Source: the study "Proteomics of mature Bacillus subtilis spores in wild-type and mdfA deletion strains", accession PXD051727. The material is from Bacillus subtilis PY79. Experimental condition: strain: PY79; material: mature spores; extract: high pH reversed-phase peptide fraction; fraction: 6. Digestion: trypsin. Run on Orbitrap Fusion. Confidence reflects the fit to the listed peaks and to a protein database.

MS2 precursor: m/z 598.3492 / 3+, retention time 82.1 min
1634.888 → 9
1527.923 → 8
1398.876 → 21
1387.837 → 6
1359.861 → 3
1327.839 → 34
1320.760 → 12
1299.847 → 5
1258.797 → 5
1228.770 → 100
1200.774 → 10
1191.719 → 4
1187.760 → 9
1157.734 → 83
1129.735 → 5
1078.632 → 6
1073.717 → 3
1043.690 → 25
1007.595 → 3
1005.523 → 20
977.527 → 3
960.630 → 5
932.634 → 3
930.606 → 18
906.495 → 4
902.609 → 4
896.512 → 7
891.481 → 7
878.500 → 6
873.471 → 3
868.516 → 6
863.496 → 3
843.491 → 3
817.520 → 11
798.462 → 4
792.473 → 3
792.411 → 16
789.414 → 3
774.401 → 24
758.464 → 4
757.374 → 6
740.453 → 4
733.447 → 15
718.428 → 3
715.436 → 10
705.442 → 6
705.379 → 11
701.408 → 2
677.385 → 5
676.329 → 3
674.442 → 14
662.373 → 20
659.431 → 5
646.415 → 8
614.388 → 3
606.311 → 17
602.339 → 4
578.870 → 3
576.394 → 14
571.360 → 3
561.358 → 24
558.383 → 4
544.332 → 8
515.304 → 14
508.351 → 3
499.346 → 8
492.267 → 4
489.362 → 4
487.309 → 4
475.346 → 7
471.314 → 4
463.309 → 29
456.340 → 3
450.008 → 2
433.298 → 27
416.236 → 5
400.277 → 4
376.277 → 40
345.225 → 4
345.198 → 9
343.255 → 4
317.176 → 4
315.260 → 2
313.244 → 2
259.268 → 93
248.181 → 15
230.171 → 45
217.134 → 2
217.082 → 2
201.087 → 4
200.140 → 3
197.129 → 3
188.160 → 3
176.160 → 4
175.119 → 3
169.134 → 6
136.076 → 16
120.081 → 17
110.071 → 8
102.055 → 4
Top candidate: [+229.1629]-IGVFSYVPVEN[-17.0265]K[+229.1629], probability 40%
Neutral mass: 1792.026 Da
Ions assigned: y1 (376.277), y3 (602.339), y4 (701.408), y5 (798.462), b1 (343.255), b2 (400.277), b3 (499.346), b4 (646.415), b5 (733.447), b6 (896.512), b10 (1320.760), b5-H2O (715.436), b6-H2O (878.500), a1 (315.260), a6 (868.516), immonium E (102.055), immonium F (120.081), immonium Y (136.076), tag ion (230.171)